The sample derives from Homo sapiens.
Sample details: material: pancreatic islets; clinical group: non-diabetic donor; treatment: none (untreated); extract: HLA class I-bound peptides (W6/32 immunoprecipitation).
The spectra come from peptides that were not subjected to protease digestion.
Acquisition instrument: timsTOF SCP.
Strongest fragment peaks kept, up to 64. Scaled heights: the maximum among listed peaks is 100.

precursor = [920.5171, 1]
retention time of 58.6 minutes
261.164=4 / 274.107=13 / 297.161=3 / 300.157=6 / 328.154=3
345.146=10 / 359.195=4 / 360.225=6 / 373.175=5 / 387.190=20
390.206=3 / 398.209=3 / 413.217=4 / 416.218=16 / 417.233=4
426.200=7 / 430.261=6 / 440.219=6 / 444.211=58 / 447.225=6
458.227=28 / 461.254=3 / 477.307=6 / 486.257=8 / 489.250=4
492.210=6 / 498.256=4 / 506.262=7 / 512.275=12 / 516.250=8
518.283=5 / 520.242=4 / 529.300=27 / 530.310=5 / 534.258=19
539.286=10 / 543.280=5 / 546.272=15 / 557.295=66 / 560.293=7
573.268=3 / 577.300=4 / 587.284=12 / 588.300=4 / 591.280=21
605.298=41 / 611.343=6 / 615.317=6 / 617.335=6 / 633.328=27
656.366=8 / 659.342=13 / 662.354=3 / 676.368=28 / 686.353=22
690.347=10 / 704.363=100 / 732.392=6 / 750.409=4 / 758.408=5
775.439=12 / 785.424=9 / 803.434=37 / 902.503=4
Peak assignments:
261.164 → internal-IF
274.107 → internal-SGE
297.161 → b4-H2O
300.157 → internal-GEI
360.225 → internal-IFV
373.175 → internal-VSGE
387.190 → internal-SGEI
390.206 → internal-EIF
416.218 → a5
426.200 → b5-H2O
444.211 → b5
447.225 → internal-GEIF
477.307 → y4
529.300 → a6
530.310 → a6 isotope
539.286 → b6-H2O
557.295 → b6
676.368 → a7
686.353 → b7-H2O
704.363 → b7
732.392 → y7-H2O
750.409 → y7
775.439 → a8
785.424 → b8-H2O
803.434 → b8
902.503 → parent-H2O
Best hit: AVSGEIFVV, secure
PTMs: none
Molecular formula: C43H69N9O13
Intensity explained: 58%
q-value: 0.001